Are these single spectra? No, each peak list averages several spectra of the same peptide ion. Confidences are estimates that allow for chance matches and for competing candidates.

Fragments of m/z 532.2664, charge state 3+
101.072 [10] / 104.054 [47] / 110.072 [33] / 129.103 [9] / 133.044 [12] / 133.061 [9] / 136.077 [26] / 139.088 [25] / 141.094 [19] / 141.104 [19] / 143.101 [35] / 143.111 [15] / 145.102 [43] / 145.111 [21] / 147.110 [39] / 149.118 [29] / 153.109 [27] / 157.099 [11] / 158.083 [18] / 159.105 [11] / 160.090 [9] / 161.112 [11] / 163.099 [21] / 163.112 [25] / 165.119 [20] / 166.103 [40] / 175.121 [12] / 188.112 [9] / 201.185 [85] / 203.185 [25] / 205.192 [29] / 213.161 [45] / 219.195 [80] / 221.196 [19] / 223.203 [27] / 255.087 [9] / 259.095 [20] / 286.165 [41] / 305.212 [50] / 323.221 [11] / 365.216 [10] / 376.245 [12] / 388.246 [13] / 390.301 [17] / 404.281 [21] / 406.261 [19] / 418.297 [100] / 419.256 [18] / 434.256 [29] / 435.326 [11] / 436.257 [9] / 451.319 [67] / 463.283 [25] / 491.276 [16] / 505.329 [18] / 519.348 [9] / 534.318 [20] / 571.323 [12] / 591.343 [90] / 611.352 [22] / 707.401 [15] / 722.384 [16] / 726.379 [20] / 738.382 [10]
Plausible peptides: {"[iTRAQ8plex]-TGAGMM[Oxidation]DC[Carbamidomethyl]K[iTRAQ8plex]": "75%", "[iTRAQ8plex]-TGAGM[Oxidation]MDC[Carbamidomethyl]K[iTRAQ8plex]": "20%"}
Fragment matches, taking the likeliest candidate: imm. M 104.054 | imm. C(cam) 133.044 | intact tag 305.212 | b(1) 406.261 | y(1) 451.319 | b(2) 463.283 | b(3) 534.318 | b(4) 591.343 | y(2) 611.352 | b(5) 722.384 | y(3) 726.379

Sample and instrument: Sample origin: Escherichia coli. MS/MS fragmentation: HCD.